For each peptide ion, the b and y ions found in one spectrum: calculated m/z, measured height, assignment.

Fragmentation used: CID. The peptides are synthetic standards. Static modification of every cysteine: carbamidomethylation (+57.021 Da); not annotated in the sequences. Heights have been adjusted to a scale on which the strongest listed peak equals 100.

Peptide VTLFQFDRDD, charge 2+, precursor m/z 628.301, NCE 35
(201.123 6) [b2]
(249.072 6) [y2]
(314.207 5) [b3]
(334.138 4) [y5(2+)]
(398.167 16) [y6(2+)]
(405.173 13) [y3]
(461.276 11) [b4]
(471.701 8) [y7(2+)]
(504.269 30) [b8(2+)]
(520.200 23) [y4]
(528.243 52) [y8(2+)]
(561.783 100) [b9(2+)]
(578.767 25) [y9(2+)]
(589.334 47) [b5]
(667.268 47) [y5]
(736.403 13) [b6]
(795.327 46) [y6]
(851.430 13) [b7]
(942.395 48) [y7]
(1007.531 12) [b8]
(1055.479 35) [y8]
(1122.558 6) [b9]
(1156.527 4) [y9]

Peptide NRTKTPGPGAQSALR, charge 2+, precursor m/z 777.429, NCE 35
(271.151 7) [b2]
(288.203 2) [y2]
(351.698 2) [y7(2+)]
(372.199 4) [b3]
(446.272 4) [y4]
(477.262 3) [y10(2+)]
(490.767 1) [b10(2+)]
(500.294 12) [b4]
(527.786 1) [y11(2+)]
(554.797 2) [b11(2+)]
(574.331 2) [y5]
(598.313 2) [b12(2+)]
(601.342 2) [b5]
(633.831 7) [b13(2+)]
(642.357 1) [y13(2+)]
(690.373 10) [b14(2+)]
(698.394 2) [b6]
(702.389 5) [y7]
(720.408 12) [y14(2+)]
(755.416 100) [b7]
(799.442 6) [y8]
(856.464 8) [y9]
(909.490 1) [b9]
(953.516 85) [y10]
(980.527 3) [b10]
(1054.564 21) [y11]
(1108.586 3) [b11]
(1182.659 10) [y12]
(1266.655 5) [b13]
(1283.707 18) [y13]
(1379.739 17) [b14]

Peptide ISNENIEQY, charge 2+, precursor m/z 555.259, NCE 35
(182.081 39) [y1]
(310.140 27) [y2]
(439.182 65) [y3]
(444.209 14) [b4]
(666.309 43) [y5]
(671.336 100) [b6]
(800.378 29) [b7]
(928.437 78) [b8]

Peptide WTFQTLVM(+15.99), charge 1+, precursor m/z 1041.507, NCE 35
(479.253 6) [y4]
(563.261 18) [b4]
(607.312 3) [y5]
(664.309 13) [b5]
(754.380 22) [y6]
(777.393 65) [b6]
(855.428 6) [y7]
(876.461 100) [b7]

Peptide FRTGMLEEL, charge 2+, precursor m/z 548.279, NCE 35
(261.145 10) [y2]
(304.177 13) [b2]
(353.689 2) [b6(2+)]
(390.187 7) [y3]
(418.210 10) [b7(2+)]
(462.246 3) [b4]
(474.745 9) [y8(2+)]
(482.731 100) [b8(2+)]
(503.271 12) [y4]
(593.286 13) [b5]
(634.312 1) [y5]
(706.370 25) [b6]
(792.381 17) [y7]
(835.413 53) [b7]
(964.456 26) [b8]

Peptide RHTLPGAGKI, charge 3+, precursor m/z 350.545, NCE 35
(147.587 3) [b2(2+)]
(198.111 1) [b3(2+)]
(254.653 9) [b4(2+)]
(271.668 100) [y6(2+)]
(294.167 3) [b2]
(303.180 1) [b5(2+)]
(328.211 4) [y7(2+)]
(331.690 3) [b6(2+)]
(367.209 1) [b7(2+)]
(388.255 1) [y4]
(395.215 4) [b3]
(445.277 5) [y5]
(459.767 2) [b9(2+)]
(508.299 33) [b4]
(542.330 17) [y6]

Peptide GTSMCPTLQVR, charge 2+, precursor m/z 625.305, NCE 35
(274.187 9) [y2]
(377.149 4) [b4]
(402.246 15) [y3]
(437.234 17) [y7(2+)]
(502.754 13) [y8(2+)]
(515.330 4) [y4]
(537.180 34) [b5]
(546.270 23) [y9(2+)]
(596.794 11) [y10(2+)]
(616.378 70) [y5]
(713.430 100) [y6]
(848.364 6) [b8]
(873.461 47) [y7]
(976.423 6) [b9]
(1004.502 4) [y8]
(1075.491 6) [b10]

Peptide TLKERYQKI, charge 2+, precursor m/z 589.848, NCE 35
(215.139 4) [b2]
(260.197 10) [y2]
(343.234 2) [b3]
(460.253 5) [b7(2+)]
(472.277 8) [b4]
(482.782 46) [y7(2+)]
(524.301 100) [b8(2+)]
(539.324 6) [y8(2+)]
(551.319 2) [y4]
(707.420 8) [y5]
(791.441 5) [b6]
(836.462 18) [y6]
(919.500 22) [b7]
(964.557 13) [y7]

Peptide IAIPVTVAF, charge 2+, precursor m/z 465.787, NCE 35
(166.086 54) [y1]
(185.128 8) [b2]
(237.123 31) [y2]
(298.213 38) [b3]
(336.192 20) [y3]
(395.265 7) [b4]
(437.239 37) [y4]
(494.334 30) [b5]
(536.308 1) [y5]
(595.381 28) [b6]
(633.361 82) [y6]
(694.450 56) [b7]
(746.445 5) [y7]
(765.487 100) [b8]
(817.482 7) [y8]